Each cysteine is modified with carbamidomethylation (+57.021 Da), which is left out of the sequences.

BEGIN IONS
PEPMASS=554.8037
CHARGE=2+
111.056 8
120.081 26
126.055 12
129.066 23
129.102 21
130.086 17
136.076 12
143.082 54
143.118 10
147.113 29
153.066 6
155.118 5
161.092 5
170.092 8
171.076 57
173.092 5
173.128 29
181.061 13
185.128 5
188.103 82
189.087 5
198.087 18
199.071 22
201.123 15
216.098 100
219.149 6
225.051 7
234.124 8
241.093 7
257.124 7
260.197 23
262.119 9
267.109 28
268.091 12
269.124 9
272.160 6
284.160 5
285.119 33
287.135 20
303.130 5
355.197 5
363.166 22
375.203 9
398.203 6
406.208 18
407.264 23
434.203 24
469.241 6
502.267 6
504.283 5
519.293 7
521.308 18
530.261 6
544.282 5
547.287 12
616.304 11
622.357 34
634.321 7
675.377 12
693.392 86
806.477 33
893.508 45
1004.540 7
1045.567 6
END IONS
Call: NTSIATNFLK
ID confidence: 99%
Lower-ranked matches: none in contention
Theoretical neutral mass: 1107.5924 Da | Precursor mass error: +0.4 ppm | Share of listed intensity explained: 74% | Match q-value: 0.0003 | Neutral mass: 1107.593 Da
Annotated peaks:
- 216.098: b2
- 693.392: y6
- 188.103: a2
- 171.076: int. TS-H2O
- 893.508: y8
- 622.357: y5
- 285.119: b3-H2O
- 806.477: y7
- 173.128: int. SI-CO
- 147.113: y1
- 120.081: F immonium
- 434.203: int. ATNF
- 407.264: y3
- 260.197: y2
- 199.071: b2-NH3
- 363.166: int. TNF
- 129.102: y1-H2O
- 287.135: int. ATN
- 198.087: b2-H2O
- 521.308: y4
- 130.086: y1-NH3
- 201.123: int. SI
- 675.377: y6-H2O
- 262.119: int. NF
- 269.124: int. ATN-H2O
- 375.203: int. NFL
- 234.124: int. NF-CO
- 272.160: int. SIA
- 469.241: b5-H2O
- 398.203: b4-H2O
- 504.283: y4-NH3
- 189.087: int. TS
- 161.092: int. TS-CO
- 173.092: int. AT
- 303.130: b3
- 185.128: int. IA

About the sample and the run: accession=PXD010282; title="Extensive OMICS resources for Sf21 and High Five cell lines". Organisms in this study: Spodoptera frugiperda and Trichoplusia ni. Conditions of this sample: strain: Sf21; material: cells; extract: tryptic peptides, high pH reversed-phase prefractionated; method: MaxQuant Andromeda peak list, HCD FTMS. The proteins had been digested by trypsin. Fragment peaks have been charge-reduced to 1+ wherever their charge could be determined.